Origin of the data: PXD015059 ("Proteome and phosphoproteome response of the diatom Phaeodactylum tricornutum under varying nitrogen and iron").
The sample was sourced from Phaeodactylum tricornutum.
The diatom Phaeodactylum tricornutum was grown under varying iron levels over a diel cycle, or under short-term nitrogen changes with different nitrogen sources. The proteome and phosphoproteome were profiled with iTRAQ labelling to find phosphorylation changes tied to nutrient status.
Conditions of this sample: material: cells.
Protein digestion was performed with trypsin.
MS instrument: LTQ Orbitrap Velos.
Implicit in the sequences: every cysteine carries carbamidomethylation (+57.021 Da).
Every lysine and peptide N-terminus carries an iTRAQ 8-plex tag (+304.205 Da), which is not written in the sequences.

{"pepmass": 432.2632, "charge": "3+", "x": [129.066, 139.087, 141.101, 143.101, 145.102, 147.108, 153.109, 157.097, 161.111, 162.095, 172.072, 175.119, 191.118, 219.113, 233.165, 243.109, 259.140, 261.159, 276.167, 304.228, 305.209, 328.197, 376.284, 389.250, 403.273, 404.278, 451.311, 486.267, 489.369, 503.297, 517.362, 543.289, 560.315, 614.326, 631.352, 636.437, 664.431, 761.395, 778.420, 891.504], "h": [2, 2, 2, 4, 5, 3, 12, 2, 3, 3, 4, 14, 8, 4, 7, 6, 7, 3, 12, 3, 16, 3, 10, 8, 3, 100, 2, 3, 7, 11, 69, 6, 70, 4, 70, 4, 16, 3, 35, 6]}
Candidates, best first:
- VLFAGNITR (confident, 99%)
Modifications: only the fixed ones; Monoisotopic mass: 1293.7712 Da; Precursor mass error: -2.6 ppm; Share of listed intensity explained: 89%; Bonds covered: 8 of 8; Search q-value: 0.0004; From protein: NarL family transcriptional regulator (PTTT1_LOCUS8540, A0A8J9X1D6); Location: 300-308; Taxon: Phaeodactylum tricornutum; Measured neutral mass: 1293.768 Da; Order not shown by the fragments: none
Peak identities: 404.278 b1, 631.352 y6, 560.315 y5, 517.362 b2, 778.420 y7, 664.431 b3, 175.119 y1, 276.167 y2, 503.297 y4, 376.284 a1, 389.250 y3, 191.118 int(FA-CO), 233.165 int(LF-CO), 259.140 y2-NH3, 489.369 a2, 891.504 y8, 243.109 int(AGN), 543.289 y5-NH3, 614.326 y6-NH3, 219.113 int(FA), 172.072 int(GN), 636.437 a3, 486.267 y4-NH3, 761.395 y7-NH3, 261.159 int(LF), 129.066 int(AG)